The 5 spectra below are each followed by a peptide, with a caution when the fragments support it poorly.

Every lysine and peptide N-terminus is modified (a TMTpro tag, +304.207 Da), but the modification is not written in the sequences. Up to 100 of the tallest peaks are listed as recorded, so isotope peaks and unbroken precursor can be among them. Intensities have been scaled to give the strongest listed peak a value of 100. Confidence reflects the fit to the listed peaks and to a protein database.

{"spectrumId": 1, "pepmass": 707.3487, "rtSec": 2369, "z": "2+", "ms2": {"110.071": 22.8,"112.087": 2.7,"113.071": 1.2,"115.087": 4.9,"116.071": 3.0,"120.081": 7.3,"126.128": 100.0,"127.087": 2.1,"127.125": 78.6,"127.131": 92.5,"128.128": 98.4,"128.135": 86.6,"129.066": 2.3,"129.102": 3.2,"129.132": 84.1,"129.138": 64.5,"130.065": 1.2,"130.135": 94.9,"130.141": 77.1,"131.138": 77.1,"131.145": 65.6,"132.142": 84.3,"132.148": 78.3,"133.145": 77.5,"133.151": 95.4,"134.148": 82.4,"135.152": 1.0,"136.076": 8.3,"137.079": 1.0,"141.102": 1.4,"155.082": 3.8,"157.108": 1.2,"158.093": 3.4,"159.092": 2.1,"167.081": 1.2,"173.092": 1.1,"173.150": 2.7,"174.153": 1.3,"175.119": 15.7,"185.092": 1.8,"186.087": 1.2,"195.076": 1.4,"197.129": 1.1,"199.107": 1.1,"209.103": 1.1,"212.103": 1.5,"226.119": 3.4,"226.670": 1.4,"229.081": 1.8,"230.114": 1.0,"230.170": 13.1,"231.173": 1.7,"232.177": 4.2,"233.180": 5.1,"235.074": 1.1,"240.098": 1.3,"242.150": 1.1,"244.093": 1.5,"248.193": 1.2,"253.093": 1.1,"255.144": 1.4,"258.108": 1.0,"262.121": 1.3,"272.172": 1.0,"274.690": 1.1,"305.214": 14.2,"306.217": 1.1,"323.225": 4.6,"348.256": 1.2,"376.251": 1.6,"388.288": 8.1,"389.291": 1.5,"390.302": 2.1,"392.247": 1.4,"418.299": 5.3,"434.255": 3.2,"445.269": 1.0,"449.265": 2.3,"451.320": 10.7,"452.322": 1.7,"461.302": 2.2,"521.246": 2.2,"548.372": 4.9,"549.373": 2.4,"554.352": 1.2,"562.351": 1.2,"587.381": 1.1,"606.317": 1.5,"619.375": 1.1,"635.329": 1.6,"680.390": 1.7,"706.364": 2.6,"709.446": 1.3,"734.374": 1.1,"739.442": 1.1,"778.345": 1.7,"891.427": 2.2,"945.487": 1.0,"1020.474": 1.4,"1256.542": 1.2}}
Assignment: no reliable match
Measured neutral mass: 1412.683 Da

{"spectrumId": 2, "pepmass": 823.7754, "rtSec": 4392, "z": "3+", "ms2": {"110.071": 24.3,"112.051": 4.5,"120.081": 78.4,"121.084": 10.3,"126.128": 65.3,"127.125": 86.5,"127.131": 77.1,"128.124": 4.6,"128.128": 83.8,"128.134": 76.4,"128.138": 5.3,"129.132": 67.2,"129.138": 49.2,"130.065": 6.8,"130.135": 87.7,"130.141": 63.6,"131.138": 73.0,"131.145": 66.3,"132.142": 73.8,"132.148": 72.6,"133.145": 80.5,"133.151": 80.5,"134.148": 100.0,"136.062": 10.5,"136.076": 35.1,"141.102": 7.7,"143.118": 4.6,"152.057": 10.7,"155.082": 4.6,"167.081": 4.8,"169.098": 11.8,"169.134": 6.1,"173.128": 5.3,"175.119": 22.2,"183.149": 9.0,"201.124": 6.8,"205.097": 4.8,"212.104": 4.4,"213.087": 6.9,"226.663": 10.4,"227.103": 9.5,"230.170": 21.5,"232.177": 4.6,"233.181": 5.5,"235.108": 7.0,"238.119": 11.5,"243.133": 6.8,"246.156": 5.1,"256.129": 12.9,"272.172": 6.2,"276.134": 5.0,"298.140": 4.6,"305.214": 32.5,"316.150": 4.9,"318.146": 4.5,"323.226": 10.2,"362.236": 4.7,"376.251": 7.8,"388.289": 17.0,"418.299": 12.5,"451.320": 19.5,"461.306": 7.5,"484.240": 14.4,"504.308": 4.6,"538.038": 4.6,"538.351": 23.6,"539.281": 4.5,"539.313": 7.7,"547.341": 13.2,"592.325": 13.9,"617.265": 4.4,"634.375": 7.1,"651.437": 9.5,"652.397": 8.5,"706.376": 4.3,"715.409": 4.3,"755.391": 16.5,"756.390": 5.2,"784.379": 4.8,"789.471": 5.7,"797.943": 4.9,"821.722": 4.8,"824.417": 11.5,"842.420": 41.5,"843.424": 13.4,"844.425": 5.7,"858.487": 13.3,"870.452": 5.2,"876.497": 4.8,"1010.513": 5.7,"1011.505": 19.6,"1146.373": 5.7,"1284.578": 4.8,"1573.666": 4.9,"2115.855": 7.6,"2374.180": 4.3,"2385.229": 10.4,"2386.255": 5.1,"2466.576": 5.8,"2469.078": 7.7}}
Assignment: unassigned
Measured neutral mass: 2468.304 Da

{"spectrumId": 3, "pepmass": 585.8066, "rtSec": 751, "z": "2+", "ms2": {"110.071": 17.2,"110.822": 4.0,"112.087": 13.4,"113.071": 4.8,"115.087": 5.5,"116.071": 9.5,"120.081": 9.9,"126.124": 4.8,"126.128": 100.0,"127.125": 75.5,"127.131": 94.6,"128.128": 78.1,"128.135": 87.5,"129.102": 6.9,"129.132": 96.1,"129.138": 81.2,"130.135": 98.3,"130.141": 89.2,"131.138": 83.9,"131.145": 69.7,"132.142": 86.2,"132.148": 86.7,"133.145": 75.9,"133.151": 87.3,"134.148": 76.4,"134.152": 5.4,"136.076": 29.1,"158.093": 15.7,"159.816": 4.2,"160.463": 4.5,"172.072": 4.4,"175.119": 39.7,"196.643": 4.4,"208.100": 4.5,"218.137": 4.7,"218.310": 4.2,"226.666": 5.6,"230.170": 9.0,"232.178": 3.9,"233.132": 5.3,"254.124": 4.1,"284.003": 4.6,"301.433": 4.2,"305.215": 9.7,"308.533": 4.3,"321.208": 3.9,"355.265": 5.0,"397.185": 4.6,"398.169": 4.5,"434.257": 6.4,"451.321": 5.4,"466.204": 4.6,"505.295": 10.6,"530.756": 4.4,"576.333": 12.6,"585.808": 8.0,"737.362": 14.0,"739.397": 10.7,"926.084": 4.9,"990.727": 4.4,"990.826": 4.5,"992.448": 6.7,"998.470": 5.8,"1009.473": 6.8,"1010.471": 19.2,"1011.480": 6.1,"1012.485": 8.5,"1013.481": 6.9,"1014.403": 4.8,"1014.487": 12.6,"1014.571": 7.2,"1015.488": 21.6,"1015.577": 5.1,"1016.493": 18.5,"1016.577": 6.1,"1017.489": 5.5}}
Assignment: EAAYQER (prob. 0.35)
Measured neutral mass: 1169.599 Da
Labelled peaks: [(126.128, "tag reporter"), (130.135, "tag reporter"), (129.132, "tag reporter"), (127.131, "tag reporter"), (130.141, "tag reporter"), (128.135, "tag reporter"), (133.151, "tag reporter"), (132.148, "tag reporter"), (132.142, "tag reporter"), (131.138, "tag reporter"), (129.138, "tag reporter"), (128.128, "tag reporter"), (134.148, "tag reporter"), (133.145, "tag reporter"), (127.125, "tag reporter"), (131.145, "tag reporter"), (175.119, "y1"), (136.076, "immonium Y"), (158.093, "y1-NH3"), (737.362, "y6"), (112.087, "immonium R-NH3"), (576.333, "b3"), (739.397, "b4"), (505.295, "b2"), (305.215, "cleaved tag"), (585.808, "prec 2+"), (434.257, "b1"), (134.152, "tag reporter"), (126.124, "tag reporter")]

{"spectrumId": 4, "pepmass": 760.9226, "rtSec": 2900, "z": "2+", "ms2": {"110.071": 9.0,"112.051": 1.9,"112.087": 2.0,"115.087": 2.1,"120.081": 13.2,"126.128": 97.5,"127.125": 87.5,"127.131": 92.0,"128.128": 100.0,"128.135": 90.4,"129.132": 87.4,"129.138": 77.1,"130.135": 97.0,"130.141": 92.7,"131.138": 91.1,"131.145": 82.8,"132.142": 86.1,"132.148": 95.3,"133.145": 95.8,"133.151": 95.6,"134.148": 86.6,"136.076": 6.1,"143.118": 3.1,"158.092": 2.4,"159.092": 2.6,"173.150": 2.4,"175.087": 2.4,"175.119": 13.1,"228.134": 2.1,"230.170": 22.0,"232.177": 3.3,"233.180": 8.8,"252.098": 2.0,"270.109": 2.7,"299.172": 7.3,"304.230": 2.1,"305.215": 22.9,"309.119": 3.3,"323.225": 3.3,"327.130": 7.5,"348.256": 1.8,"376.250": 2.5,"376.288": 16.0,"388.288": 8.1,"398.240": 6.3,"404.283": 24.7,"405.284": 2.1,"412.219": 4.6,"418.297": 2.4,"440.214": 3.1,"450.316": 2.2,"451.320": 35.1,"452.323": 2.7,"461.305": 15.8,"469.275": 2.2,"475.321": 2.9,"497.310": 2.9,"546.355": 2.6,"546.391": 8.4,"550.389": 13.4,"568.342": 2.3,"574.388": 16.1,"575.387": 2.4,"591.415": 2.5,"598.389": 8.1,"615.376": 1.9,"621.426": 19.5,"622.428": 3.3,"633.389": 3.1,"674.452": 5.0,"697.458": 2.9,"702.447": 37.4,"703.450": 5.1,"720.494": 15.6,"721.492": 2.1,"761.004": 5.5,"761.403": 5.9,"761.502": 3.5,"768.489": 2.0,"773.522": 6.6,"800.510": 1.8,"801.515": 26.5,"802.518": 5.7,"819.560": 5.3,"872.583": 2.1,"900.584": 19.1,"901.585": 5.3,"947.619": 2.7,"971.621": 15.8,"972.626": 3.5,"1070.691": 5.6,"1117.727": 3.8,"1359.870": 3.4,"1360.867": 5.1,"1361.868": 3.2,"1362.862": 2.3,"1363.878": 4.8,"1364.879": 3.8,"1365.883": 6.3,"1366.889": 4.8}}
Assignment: unidentified
Measured neutral mass: 1519.831 Da

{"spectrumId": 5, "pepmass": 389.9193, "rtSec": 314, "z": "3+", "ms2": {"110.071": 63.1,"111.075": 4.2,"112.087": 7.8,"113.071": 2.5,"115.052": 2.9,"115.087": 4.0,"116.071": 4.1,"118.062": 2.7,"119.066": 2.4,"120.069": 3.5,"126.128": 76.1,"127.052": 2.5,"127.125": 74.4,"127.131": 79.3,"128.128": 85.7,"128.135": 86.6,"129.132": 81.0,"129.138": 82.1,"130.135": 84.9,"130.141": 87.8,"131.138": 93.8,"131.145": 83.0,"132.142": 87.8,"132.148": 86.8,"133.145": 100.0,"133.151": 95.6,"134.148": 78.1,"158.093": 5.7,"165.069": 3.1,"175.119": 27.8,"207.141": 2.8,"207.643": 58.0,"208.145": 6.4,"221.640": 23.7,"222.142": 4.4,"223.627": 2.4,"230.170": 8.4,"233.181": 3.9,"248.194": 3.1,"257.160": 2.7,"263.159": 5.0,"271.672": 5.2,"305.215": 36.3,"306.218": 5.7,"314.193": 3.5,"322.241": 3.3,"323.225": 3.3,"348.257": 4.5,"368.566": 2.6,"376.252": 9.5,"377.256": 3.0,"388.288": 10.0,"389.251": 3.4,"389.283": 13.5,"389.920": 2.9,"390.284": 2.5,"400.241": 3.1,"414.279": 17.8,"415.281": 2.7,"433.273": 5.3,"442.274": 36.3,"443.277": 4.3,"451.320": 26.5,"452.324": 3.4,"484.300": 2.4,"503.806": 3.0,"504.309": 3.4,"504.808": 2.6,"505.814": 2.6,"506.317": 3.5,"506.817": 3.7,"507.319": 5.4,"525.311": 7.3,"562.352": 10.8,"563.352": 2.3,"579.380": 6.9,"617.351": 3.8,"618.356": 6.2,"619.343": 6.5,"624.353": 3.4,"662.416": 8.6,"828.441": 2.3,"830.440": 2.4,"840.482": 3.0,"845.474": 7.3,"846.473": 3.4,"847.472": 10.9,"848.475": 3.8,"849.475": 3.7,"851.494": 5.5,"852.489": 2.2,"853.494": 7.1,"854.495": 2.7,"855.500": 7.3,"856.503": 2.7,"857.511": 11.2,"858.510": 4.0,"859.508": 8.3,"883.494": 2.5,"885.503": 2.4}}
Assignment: unknown
Measured neutral mass: 1166.736 Da

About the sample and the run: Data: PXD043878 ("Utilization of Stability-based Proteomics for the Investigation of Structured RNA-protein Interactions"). The sample was prepared from Homo sapiens. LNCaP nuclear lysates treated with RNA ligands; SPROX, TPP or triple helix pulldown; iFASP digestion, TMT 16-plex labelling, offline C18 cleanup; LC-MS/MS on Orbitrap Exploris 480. Recorded for this sample: strain: LNCaP; material: nuclear lysate. The protease used was trypsin. Note that the data were acquired on Orbitrap Exploris 480 with HCD fragmentation.